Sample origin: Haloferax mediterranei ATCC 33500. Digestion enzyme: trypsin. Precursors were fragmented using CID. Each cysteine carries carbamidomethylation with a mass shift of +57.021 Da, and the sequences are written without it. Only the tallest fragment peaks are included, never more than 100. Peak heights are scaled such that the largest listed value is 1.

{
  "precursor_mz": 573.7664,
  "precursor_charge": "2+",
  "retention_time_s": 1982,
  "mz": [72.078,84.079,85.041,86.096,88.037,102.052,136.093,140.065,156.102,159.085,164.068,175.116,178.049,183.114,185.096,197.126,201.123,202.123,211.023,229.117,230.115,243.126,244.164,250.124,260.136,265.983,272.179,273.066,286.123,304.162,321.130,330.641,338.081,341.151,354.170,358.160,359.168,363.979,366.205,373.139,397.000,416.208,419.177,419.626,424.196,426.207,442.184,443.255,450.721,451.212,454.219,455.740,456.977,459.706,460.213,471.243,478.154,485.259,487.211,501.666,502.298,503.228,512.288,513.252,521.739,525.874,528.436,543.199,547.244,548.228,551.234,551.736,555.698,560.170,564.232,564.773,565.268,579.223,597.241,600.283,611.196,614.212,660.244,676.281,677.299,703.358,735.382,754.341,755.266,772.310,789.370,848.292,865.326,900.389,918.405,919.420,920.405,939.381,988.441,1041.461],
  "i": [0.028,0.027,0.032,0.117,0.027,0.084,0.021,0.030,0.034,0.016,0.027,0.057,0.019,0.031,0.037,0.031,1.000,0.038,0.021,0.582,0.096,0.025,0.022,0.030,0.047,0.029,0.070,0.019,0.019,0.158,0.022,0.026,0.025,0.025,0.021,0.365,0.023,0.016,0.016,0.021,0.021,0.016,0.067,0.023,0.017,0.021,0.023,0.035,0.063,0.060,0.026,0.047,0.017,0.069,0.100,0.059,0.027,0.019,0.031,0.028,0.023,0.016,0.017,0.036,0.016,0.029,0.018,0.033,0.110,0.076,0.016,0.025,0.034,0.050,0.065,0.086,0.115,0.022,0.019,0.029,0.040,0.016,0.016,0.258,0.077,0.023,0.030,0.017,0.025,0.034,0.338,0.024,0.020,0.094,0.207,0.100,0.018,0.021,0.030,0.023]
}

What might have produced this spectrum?
1. DLELEQDER [high]

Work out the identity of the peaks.
86.096: immonium L/I; 88.037: a1; 175.116: y1; 201.123: a2; 229.117: b2; 304.162: y2; 358.160: b3; 459.706: y7++; 471.243: b4; 485.259: LELE internal; 547.244: y4; 600.283: b5; 676.281: y5; 789.370: y6; 900.389: y7-H2O; 918.405: y7

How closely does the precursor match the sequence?
Calc. m/z 573.7673, error -1.6 ppm.

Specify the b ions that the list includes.
b2, b3, b4 and b5.

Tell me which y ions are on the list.
y1, y2, y4, y5, y6 and y7.

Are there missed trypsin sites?
None present.